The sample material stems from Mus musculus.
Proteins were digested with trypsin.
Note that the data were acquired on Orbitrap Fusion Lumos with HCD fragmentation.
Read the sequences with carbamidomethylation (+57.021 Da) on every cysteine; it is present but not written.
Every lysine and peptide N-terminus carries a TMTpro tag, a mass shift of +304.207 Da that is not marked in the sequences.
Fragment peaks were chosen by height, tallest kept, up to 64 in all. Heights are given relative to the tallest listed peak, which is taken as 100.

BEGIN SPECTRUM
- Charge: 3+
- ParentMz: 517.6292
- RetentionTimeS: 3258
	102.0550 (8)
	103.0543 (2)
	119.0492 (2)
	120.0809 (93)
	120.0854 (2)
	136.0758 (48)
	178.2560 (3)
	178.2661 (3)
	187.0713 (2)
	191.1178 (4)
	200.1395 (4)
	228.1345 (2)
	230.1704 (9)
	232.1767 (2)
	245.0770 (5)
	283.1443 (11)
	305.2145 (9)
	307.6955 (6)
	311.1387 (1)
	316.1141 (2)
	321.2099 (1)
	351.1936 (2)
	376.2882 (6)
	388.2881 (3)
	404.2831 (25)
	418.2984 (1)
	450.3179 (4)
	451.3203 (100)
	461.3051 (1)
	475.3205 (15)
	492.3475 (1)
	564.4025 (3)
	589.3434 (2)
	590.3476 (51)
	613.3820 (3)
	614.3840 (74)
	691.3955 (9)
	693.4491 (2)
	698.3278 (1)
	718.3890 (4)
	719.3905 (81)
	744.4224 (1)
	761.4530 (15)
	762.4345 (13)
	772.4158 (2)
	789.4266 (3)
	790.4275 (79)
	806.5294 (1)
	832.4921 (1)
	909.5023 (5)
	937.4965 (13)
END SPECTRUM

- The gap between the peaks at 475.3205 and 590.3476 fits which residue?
  The gap comes to 115.0271. The residue that fits is aspartate (D), residue mass 115.0269.

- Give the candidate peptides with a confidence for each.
  VADEAFYK
Match confidence: firm, 99%

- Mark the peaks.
  immonium E 102.06; immonium F 120.08; immonium Y 136.08; internal AD 187.07; internal DE 245.08; internal FY-CO 283.14; whole tag 305.21; y(2)++ 307.70; internal FY 311.14; internal ADE 316.11; a(1) 376.29; b(1) 404.28; y(1) 451.32; b(2) 475.32; b(3) 590.35; y(2) 614.38; a(4) 691.40; b(4) 719.39; y(3)-NH3 744.42; y(3) 761.45; a(5) 762.43; b(5)-H2O 772.42; b(5) 790.43; y(4) 832.49; a(6) 909.50; b(6) 937.50

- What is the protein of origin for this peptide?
  Clathrin light chain A (Clta, O08585), residues 162 to 169.

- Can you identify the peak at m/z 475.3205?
  The m/z 475.3205 peak is b(2), meaning the first 2 residues (VA), charge 1+.

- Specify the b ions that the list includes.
  b1, b2, b3, b4, b5 and b6.

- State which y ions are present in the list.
  y1, y2, y3 and y4.